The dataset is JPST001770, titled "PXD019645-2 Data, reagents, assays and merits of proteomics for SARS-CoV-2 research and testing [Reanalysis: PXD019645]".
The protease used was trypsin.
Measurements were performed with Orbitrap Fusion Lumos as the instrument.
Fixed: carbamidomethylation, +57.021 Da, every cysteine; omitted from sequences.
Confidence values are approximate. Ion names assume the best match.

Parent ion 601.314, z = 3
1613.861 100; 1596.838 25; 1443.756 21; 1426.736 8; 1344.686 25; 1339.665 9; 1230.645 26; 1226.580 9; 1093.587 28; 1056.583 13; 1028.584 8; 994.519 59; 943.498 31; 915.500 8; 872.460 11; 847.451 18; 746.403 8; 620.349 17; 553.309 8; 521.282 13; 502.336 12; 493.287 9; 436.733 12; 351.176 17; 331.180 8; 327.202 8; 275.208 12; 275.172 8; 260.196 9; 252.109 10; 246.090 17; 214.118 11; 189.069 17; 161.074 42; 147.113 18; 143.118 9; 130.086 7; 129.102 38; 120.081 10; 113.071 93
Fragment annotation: 147.113 -> y_1, 275.208 -> y_2, 502.336 -> y_4, 746.403 -> y_6, 847.451 -> y_7, 994.519 -> y_8, 1093.587 -> y_9, 1230.645 -> y_10, 1344.686 -> y_11, 1443.756 -> y_12, 1613.861 -> y_14, 189.069 -> b_2, 246.090 -> b_3, 129.102 -> y_1-H2O, 130.086 -> y_1-NH3, 1426.736 -> y_12-NH3, 1596.838 -> y_14-NH3, 161.074 -> a_2, 214.118 -> internal VN, 252.109 -> internal NH, 327.202 -> internal LVN, 351.176 -> internal VNH, 120.081 -> immonium F
Proposed sequence: GMGLVNHVFTEDNLKK
Conf.: 99%
Mods: none
Formula: C79H128N22O24S
Bond coverage: 12 of 15
Measured neutral mass: 1800.920 Da